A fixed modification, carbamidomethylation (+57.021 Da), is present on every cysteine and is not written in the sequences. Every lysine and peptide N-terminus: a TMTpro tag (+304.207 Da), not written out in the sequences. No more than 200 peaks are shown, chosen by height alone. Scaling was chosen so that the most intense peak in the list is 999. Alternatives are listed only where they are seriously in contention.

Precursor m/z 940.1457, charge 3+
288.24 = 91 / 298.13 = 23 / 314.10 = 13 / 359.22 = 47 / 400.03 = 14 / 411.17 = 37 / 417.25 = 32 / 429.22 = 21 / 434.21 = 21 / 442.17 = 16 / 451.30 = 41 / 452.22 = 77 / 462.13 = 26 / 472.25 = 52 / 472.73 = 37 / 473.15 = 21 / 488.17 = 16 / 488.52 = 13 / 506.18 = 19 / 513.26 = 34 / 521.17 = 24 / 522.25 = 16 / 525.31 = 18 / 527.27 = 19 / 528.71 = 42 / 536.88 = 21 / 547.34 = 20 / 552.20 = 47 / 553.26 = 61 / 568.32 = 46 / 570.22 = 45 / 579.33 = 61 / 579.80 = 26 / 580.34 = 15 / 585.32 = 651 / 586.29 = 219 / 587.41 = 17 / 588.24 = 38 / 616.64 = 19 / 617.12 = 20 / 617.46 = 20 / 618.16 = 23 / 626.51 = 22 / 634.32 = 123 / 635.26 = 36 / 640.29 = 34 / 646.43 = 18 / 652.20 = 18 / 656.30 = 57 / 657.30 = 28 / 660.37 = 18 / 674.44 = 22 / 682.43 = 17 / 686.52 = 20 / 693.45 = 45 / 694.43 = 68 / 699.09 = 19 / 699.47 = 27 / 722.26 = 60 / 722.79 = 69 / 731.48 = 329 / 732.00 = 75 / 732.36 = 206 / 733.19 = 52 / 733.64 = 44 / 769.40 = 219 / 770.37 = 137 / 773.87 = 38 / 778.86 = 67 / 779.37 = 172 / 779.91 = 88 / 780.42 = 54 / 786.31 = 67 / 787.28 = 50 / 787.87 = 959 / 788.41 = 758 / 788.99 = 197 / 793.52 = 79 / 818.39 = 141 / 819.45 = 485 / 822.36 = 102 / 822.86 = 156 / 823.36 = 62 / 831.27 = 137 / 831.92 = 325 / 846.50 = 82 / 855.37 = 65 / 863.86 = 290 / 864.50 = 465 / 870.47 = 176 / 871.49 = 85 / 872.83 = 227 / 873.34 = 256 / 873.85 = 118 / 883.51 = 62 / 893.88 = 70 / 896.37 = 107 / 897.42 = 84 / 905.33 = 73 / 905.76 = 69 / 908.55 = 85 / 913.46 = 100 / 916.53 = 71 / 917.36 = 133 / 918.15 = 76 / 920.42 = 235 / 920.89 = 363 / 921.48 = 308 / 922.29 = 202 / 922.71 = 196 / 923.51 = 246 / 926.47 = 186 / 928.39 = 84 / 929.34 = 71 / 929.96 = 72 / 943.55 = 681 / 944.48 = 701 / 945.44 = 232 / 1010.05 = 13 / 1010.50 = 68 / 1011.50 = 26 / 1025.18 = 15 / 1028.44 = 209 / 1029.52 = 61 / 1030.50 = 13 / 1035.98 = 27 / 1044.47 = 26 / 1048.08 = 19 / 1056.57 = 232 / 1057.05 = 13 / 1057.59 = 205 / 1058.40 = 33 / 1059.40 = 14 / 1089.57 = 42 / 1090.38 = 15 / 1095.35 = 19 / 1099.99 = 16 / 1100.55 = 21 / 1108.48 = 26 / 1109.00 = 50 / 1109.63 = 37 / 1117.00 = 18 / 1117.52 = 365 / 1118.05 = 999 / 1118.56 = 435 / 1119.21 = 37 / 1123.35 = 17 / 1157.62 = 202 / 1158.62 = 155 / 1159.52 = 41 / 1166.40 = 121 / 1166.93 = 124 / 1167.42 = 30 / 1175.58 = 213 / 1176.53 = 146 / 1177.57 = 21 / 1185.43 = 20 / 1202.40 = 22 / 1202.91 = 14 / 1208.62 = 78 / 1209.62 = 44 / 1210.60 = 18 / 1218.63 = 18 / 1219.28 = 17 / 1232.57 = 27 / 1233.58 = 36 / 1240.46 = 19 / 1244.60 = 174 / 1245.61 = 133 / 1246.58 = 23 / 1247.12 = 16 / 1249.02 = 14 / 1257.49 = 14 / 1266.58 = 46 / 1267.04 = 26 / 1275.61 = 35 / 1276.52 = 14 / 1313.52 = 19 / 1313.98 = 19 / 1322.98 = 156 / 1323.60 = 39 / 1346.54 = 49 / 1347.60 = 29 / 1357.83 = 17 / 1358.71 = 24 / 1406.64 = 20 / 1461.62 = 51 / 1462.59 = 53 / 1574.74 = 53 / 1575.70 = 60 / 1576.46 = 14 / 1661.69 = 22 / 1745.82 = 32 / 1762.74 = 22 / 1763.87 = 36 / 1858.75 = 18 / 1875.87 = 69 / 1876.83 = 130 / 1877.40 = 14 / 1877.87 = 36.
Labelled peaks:
| m/z | ion |
|---|---|
| 288.24 | y2 |
| 417.25 | y3 |
| 585.32 | y5 |
| 732.36 | y6 |
| 846.50 | y7 |
| 943.55 | y8 |
| 1056.57 | y9 |
| 1157.62 | y10 |
| 1244.60 | y11 |
| 896.37 | y16^2+ |
| 452.22 | b1 |
| 553.26 | b2 |
| 640.29 | b3 |
| 769.40 | b4 |
| 870.47 | b5 |
| 1028.44 | b7 |
| 1175.58 | b8 |
| 1232.57 | b9 |
| 1461.62 | b11 |
| 731.48 | b11^2+ |
| 1574.74 | b12 |
| 787.87 | b12^2+ |
| 1661.69 | b13 |
| 831.27 | b13^2+ |
| 1762.74 | b14 |
| 1875.87 | b15 |
| 1117.52 | b18^2+ |
| 1166.40 | b19^2+ |
| 1322.98 | b22^2+ |
| 568.32 | y5-17 |
| 926.47 | y8-17 |
| 923.51 | b6-18 |
| 1010.50 | b7-18 |
| 872.83 | b14-18^2+ |
| 913.46 | a6 |
| 779.37 | b12-18^2+ or b12-17^2+ |
| 822.36 | y15^2+ or b13-18^2+ |
| 586.29 | y5 isotope |
| 733.19 | y6 isotope |
| 770.37 | b4 isotope |
| 871.49 | b5 isotope |
| 1011.50 | b7-18 isotope |
| 1029.52 | b7 isotope |
| 1158.62 | y10 isotope |
| 1176.53 | b8 isotope |
| 1245.61 | y11 isotope |
| 1462.59 | b11 isotope |
| 1575.70 | b12 isotope |
ID: FTSETASFGNDLSTLPNFPAEIR
Certainty: 99%
Modified residues: only the fixed ones | Theoretical neutral mass: 2817.4146 Da | Error: +0.2 ppm | Share of listed intensity explained: 40% | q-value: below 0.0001 | Neutral mass: 2817.415 Da | Residues the ladder does not order: A6-S7, N10-D11

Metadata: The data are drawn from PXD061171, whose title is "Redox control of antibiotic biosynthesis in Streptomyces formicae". Source organism: Streptomyces formicae. Enzymatic digestion was performed using trypsin. Instrument used: Orbitrap Eclipse. Fragmentation used: CID. Expect fragment mass errors of up to 0.5 m/z.